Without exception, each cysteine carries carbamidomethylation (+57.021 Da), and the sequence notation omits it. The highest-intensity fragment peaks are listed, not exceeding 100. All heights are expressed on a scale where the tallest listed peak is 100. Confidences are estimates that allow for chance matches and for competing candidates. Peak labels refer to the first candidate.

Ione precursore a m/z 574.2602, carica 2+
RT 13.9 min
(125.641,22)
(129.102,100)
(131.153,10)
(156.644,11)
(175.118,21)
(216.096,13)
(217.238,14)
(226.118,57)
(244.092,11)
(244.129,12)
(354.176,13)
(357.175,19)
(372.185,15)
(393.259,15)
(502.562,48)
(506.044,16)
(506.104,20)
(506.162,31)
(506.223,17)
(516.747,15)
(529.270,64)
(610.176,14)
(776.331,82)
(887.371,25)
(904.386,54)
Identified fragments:
175.118  y1
529.270  y5
776.331  y7
904.386  y8
516.747  y9^2+
244.129  b2
372.185  b3
887.371  y8-17
226.118  b2-18
354.176  b3-18
216.096  int. QS
Candidate: DKQSCPAGER (very strong)
PTMs: only the fixed ones
Elemental formula: C44H74N16O18S
Mass error: -2.5 ppm
Explained intensity: 52%
Backbone bonds with an ion: 5 of 9
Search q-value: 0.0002
Protein: IgGFc-binding protein (FCGBP, Q9Y6R7)
Location: 837-846
Precursor neutral mass: 1146.506 Da

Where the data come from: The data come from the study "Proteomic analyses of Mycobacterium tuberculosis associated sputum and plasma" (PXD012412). The study covers Mycobacterium tuberculosis and Homo sapiens. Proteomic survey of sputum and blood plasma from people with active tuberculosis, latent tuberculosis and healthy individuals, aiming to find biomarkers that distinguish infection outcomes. Sample conditions: extract: FASP tryptic digest. Digestion enzyme: trypsin. For these measurements the instrument was Q Exactive and fragmentation was done by HCD.